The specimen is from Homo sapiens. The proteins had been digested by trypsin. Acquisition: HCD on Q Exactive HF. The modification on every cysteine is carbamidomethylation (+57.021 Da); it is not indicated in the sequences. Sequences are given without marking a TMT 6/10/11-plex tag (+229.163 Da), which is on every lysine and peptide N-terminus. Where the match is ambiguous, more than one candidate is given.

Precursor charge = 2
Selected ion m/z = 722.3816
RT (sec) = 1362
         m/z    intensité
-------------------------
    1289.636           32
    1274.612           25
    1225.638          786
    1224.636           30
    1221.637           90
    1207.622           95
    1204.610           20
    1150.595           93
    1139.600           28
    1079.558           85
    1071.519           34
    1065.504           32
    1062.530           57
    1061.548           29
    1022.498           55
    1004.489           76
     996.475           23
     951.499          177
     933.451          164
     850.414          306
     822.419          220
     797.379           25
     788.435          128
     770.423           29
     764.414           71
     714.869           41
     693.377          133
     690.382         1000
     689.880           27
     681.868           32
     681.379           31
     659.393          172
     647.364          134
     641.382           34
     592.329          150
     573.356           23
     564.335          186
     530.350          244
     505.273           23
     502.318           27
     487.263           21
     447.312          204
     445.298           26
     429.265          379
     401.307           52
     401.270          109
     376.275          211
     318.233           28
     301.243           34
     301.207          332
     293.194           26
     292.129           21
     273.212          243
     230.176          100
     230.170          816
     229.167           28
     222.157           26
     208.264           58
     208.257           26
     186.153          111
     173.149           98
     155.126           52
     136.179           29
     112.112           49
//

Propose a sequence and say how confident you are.
AQYEEM[Oxidation]AK
Chance of being right: 99%

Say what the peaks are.
intact tag at 230.170, a1 at 273.212, b1 at 301.207, y1 at 376.275, a2 at 401.270, b2 at 429.265, y2 at 447.312, y3-CH4SO at 530.350, a3 at 564.335, b3 at 592.329, y4-CH4SO at 659.393, precursor-CH4SO²⁺ at 690.382, y5-CH4SO at 788.435, a5 at 822.419, b5 at 850.414, b6-CH4SO at 933.451, y6-CH4SO at 951.499, b7-CH4SO at 1004.489, y7-CH4SO at 1079.558

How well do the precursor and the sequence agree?
By calculation the m/z is 722.3813, which means an error of +0.4 ppm.

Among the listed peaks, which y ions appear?
y1 and y2.